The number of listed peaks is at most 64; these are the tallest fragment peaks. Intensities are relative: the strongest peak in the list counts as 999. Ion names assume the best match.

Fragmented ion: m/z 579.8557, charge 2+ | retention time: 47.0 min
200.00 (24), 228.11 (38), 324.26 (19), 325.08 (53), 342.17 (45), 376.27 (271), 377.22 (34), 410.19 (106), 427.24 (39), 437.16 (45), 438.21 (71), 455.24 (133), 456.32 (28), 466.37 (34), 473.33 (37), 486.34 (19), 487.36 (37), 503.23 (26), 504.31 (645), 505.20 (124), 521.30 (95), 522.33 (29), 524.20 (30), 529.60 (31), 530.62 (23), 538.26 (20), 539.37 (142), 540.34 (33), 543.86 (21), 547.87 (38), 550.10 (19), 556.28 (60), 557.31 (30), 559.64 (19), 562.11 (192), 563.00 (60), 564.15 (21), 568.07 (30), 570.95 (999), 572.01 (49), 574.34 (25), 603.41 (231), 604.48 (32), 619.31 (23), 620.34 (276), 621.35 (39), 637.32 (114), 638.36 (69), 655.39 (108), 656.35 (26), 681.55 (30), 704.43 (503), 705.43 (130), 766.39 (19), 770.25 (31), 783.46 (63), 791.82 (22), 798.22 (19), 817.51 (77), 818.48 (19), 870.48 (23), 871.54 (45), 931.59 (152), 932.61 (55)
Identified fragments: [(376.27, "y1 +K(tmt)"), (504.31, "y2 +Q"), (603.41, "y3 +V"), (704.43, "y4 +T"), (817.51, "y5 +I"), (931.59, "y6 +N"), (466.37, "y6^2"), (228.11, "b2 +QV"), (342.17, "b3 +N"), (455.24, "b4 +I"), (556.28, "b5 +T"), (655.39, "b6 +V"), (783.46, "b7 +Q"), (486.34, "y2-H2O"), (487.36, "y2-NH3"), (325.08, "b3-NH3"), (437.16, "b4-H2O"), (438.21, "b4-NH3"), (538.26, "b5-H2O"), (539.37, "b5-NH3"), (637.32, "b6-H2O"), (766.39, "b7-NH3"), (427.24, "a4"), (570.95, "precursor-H2O^2"), (377.22, "y1+i"), (456.32, "b4+i"), (505.20, "y2+i"), (540.34, "b5-NH3+i"), (557.31, "b5+i"), (604.48, "y3+i"), (656.35, "b6+i"), (705.43, "y4+i"), (818.48, "y5+i"), (932.61, "y6+i")]
Shortlist:
* QVNITVQK(tmt), 99%
Modifications: a TMT 6/10/11-plex tag on K8
Theoretical neutral mass: 1157.6971 Da
Mass error: -0.2 ppm
Intensity explained: 75%
Cleavages seen: 6 of 7
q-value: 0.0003
Protein match: Very-long-chain (3R)-3-hydroxyacyl-CoA dehydratase 3 (HACD3, Q9P035)
Residues: 77-84
Protein's organism: Homo sapiens
Measured neutral mass: 1157.697 Da

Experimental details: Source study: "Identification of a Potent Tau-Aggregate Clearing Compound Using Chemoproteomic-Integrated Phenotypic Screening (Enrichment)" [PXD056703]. The sample is from Homo sapiens. Sample details: strain: SH-SY5Y; material: cell lysate; extract: streptavidin enrichment of probe-labelled proteins. Proteins were digested with trypsin. Instrument: Orbitrap Fusion Lumos; fragmentation: CID. Fragments were measured at unit resolution, so match them within 0.5 m/z.